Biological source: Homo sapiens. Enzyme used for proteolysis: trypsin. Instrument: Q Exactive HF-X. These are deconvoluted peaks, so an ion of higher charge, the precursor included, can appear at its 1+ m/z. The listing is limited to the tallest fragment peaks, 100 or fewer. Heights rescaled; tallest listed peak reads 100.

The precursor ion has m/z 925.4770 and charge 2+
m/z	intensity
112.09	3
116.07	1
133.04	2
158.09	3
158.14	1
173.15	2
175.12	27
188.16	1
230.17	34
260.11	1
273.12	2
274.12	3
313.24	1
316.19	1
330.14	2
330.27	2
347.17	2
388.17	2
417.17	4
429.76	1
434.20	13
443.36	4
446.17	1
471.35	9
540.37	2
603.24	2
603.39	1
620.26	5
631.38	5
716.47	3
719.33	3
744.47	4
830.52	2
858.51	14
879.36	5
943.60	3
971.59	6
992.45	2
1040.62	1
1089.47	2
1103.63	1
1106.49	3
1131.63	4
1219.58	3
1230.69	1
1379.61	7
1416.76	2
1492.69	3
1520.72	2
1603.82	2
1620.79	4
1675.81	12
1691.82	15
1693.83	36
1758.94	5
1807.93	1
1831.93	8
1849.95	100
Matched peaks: 175.12 -> y1 +R, 347.17 -> y3 +GD, 434.20 -> y4 +S, 620.26 -> y6 +GE, 719.33 -> y7 +V, 879.36 -> y8 +C[Carbamidomethyl], 992.45 -> y9 +I, 1106.49 -> y10 +N, 1219.58 -> y11 +L, 1379.61 -> y12 +C[Carbamidomethyl], 1492.69 -> y13 +L, 471.35 -> b2 +K[TMT6plex]L, 631.38 -> b3 +C[Carbamidomethyl], 744.47 -> b4 +L, 858.51 -> b5 +N, 971.59 -> b6 +I, 1131.63 -> b7 +C[Carbamidomethyl], 1230.69 -> b8 +V, 1416.76 -> b10 +GE, 158.09 -> y1-NH3, 273.12 -> y2-NH3, 330.14 -> y3-NH3, 417.17 -> y4-NH3, 603.24 -> y6-NH3, 1089.47 -> y10-NH3, 330.27 -> a1, 443.36 -> a2, 603.39 -> a3, 716.47 -> a4, 830.52 -> a5, 943.60 -> a6, 1103.63 -> a7, 1849.95 -> p, 388.17 -> int C[Carbamidomethyl]LN, 446.17 -> int C[Carbamidomethyl]VGE, 112.09 -> imm(R-NH3), 133.04 -> imm(C(cam)), 230.17 -> intact tag
Rank 1: K[TMT6plex]LC[Carbamidomethyl]LNIC[Carbamidomethyl]VGESGDR
Posterior probability: 0.80
Not ruled out: [TMT6plex]-KLC[Carbamidomethyl]LNIC[Carbamidomethyl]VGESGDR (0.20)
The doubt is over which residue is modified.
Protein match: Large ribosomal subunit protein uL5 (RPL11, P62913)
Neutral mass: 1848.939 Da